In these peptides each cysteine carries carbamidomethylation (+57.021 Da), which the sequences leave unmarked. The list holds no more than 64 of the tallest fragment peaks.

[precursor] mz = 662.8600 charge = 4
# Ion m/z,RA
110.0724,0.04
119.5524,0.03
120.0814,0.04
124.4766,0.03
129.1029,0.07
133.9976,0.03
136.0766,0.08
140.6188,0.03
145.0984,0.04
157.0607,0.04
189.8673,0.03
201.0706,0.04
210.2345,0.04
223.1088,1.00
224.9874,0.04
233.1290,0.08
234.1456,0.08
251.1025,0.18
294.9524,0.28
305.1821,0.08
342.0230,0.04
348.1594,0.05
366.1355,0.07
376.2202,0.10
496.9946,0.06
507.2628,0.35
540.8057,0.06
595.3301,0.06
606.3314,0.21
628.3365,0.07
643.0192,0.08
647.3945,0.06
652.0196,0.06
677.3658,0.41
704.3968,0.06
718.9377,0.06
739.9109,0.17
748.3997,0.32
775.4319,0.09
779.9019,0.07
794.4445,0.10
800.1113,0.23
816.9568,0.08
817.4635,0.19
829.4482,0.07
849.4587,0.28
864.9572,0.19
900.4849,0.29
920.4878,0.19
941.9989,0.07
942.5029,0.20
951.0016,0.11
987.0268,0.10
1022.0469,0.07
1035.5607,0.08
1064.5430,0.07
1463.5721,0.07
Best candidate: SYDALVHFGKRGLNVAATAAVMAASK, probability 99%
Modified residues: none; Molecular formula: C117H190N34O34S; Taxon: Homo sapiens
Peak labels: imm H (110.0724), imm F (120.0814), y(1)-H2O+ (129.1029), imm Y (136.0766), a(2)+ (223.1088), y(2)+ (234.1456), b(2)+ (251.1025), y(3)+ (305.1821), b(3)+ (366.1355), y(4)+ (376.2202), y(5)+ (507.2628), y(6)+ (606.3314), y(7)+ (677.3658), y(8)+ (748.3997), b(14)++ (779.9019), y(24)+++ (800.1113), b(15)++ (829.4482), y(9)+ (849.4587), b(16)++ (864.9572), b(17)++ (900.4849), y(10)+ (920.4878), b(18)-H2O++ (941.9989), b(18)-NH3++ (942.5029), b(18)++ (951.0016), b(20)++ (1022.0469)

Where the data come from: The sample is from Homo sapiens. Proteolysis was carried out with trypsin. Fragmentation type: HCD.